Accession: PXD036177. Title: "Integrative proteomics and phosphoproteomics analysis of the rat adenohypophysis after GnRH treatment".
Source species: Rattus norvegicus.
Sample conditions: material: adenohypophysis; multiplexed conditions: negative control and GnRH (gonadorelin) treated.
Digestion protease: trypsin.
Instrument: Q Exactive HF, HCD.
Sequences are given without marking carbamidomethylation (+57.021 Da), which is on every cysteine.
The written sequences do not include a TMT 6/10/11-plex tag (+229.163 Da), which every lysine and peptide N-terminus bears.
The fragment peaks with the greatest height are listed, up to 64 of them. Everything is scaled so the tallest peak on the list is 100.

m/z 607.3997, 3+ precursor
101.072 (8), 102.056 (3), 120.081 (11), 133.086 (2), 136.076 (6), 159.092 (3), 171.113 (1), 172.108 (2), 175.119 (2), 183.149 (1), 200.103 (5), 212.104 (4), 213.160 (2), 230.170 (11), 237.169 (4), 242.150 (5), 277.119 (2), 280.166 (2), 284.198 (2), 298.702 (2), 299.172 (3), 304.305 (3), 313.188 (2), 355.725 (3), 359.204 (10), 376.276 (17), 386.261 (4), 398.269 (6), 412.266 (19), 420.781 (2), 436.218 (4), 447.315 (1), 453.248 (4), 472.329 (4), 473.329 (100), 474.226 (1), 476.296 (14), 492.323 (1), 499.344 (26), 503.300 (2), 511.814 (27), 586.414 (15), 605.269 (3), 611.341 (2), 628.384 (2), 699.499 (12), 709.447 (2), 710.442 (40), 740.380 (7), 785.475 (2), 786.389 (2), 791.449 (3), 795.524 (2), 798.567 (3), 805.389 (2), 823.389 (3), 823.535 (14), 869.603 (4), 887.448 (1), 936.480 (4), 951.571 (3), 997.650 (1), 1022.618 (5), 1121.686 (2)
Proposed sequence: GVLPNIQAVLLPK
Confidence: 0.99
Modified residues: only the fixed ones | Theoretical neutral mass: 1819.1701 Da | Mass error: +3.9 ppm | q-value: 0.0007 | Stretches of unproven order: G1-V2, P4-N5, I6-Q7
Assigned peaks: 376.276 y1, 473.329 y2, 237.169 y2^2, 586.414 y3, 699.499 y4, 798.567 y5, 869.603 y6, 386.261 b2, 499.344 b3, 710.442 b5, 1022.618 b8, 1121.686 b9, 709.447 y11-NH3^2, 171.113 internal AV, 172.108 internal QA-CO, 200.103 internal QA, 212.104 internal PN, 213.160 internal VL, 242.150 internal IQ, 284.198 internal AVL, 299.172 internal QAV, 313.188 internal IQA, 453.248 internal PNIQ, 101.072 imm Q, 230.170 cleaved tag